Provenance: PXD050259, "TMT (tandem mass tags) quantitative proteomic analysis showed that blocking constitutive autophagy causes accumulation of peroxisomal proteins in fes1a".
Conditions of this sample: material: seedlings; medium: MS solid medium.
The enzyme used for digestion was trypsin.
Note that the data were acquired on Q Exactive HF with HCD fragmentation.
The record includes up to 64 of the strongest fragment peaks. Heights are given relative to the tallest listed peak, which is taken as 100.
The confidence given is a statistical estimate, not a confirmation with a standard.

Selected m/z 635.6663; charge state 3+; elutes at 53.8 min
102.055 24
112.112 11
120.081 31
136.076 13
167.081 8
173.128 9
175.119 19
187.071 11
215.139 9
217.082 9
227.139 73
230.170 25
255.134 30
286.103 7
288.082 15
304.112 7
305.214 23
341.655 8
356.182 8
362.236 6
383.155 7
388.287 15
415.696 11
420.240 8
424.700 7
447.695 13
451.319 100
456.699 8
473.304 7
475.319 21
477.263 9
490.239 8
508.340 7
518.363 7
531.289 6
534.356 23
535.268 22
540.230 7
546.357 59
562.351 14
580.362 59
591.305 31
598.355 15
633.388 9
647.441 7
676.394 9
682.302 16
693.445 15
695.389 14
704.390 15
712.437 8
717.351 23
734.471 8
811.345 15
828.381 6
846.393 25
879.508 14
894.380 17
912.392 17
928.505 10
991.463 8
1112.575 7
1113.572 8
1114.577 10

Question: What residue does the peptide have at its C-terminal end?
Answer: Arginine [R].

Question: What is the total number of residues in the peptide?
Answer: The peptide has 15 residues.

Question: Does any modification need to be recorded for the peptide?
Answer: Yes. Modification entry: a TMTpro tag on the N-terminus.

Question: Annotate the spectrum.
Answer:
- y1 +R, 175.119
- y4 +ENL, 531.289
- y6 +GE, 717.351
- y7 +E, 846.393
- b1 +(+304.21)-G, 362.236
- b2 +L, 475.319
- b3 +A, 546.357
- y7-H2O, 828.381
- b5-H2O, 712.437
- b7-H2O, 928.505
- a3, 518.363
- E immonium, 102.055
- whole tag, 305.214

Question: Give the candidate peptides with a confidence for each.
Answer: (+304.21)-GLAPSESIEGEENLR - highly likely
Looks chimeric with: (+304.21)-DDM(+15.99)ETIGEIEK(+304.21)/3 at m/z 635.33, with y1 451.319, b2 535.268, y2 580.362, b3 682.302, y3 693.445, b4 811.345, y5 879.508, b5 912.392